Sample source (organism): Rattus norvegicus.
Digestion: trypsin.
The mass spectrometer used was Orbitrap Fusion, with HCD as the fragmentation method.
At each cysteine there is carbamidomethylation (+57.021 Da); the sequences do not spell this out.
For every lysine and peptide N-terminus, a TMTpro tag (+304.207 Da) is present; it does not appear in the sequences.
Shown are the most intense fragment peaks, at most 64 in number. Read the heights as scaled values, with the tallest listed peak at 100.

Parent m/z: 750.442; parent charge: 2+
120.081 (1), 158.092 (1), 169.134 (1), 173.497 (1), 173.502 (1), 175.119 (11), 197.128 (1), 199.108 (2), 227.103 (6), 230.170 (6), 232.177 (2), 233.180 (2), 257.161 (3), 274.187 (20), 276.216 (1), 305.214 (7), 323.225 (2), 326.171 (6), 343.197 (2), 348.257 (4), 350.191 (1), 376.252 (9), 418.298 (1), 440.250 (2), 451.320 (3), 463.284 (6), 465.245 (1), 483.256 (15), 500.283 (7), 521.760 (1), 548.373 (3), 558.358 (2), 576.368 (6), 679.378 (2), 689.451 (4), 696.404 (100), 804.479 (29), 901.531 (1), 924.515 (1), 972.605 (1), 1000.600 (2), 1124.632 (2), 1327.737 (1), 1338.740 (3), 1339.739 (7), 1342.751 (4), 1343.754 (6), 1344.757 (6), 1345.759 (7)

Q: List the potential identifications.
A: ASLLDPVPEVR (firm)

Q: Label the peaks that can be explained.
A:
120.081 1 unknown
158.092 1 y1-NH3
169.134 1 int(PV-CO)
173.497 1 unknown
173.502 1 unknown
175.119 11 y1
197.128 1 int(PV)
199.108 2 int(PE-CO)
227.103 6 int(PE)
230.170 6 unknown
232.177 2 unknown
233.180 2 unknown
257.161 3 y2-NH3
274.187 20 y2
276.216 1 unknown
305.214 7 tag ion
323.225 2 unknown
326.171 6 int(LDP)
343.197 2 unknown
348.257 4 a1
350.191 1 unknown
376.252 9 b1
418.298 1 unknown
440.250 2 unknown
451.320 3 unknown
463.284 6 b2
465.245 1 unknown
483.256 15 y4-NH3
500.283 7 y4
521.760 1 unknown
548.373 3 a3
558.358 2 b3-H2O
576.368 6 b3
679.378 2 y6-NH3
689.451 4 b4
696.404 100 y6
804.479 29 b5
901.531 1 b6
924.515 1 y8
972.605 1 a7
1000.600 2 b7
1124.632 2 y10
1327.737 1 unknown
1338.740 3 unknown
1339.739 7 unknown
1342.751 4 unknown
1343.754 6 unknown
1344.757 6 unknown
1345.759 7 unknown

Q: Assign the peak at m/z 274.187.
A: That peak, m/z 274.187, is y2: the last 2 residues (VR), charge 1+.

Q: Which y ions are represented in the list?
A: y1, y2, y4, y6, y8 and y10.

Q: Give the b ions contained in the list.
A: b1, b2, b3, b4, b5, b6 and b7.

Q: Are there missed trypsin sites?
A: No site was missed.